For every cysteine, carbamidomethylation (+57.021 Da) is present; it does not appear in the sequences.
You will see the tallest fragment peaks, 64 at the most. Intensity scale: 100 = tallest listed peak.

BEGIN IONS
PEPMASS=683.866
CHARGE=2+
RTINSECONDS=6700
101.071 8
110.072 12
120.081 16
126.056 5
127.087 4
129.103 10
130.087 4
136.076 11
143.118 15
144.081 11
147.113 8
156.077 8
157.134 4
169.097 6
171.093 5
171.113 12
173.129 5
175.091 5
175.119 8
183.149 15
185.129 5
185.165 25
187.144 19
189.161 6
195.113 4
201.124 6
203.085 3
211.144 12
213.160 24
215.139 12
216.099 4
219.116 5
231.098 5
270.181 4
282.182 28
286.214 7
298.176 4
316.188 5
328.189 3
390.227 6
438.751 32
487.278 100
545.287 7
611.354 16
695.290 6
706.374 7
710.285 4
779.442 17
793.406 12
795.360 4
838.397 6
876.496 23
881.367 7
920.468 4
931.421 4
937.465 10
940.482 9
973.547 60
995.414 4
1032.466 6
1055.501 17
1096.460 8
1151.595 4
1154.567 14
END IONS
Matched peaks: 147.113 (y1), 706.374 (y7), 793.406 (y8), 940.482 (y9), 1055.501 (y10), 1154.567 (y11), 213.160 (b2), 129.103 (y1-H2O), 130.087 (y1-NH3), 185.165 (a2), 120.081 (imm. F)
Putative peptide: VLVDFSGSTLNSK
Assignment confidence: firm
Explained intensity: 20%
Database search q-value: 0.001
Protein: Centrosomal protein of 44 kDa (CEP44, A0A8V0XED1)
Taxon: Gallus gallus
Observed mass: 1365.717 Da
Specificity: one end was not made by the enzyme
Order not shown by the fragments: V1-L2, G7-S12

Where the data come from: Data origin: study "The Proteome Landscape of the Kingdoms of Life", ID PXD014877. Sample conditions: organism: Gallus gallus; fraction: high-pH fraction 7. The enzyme used for digestion was trypsin. Spectra were recorded on Q Exactive using HCD fragmentation.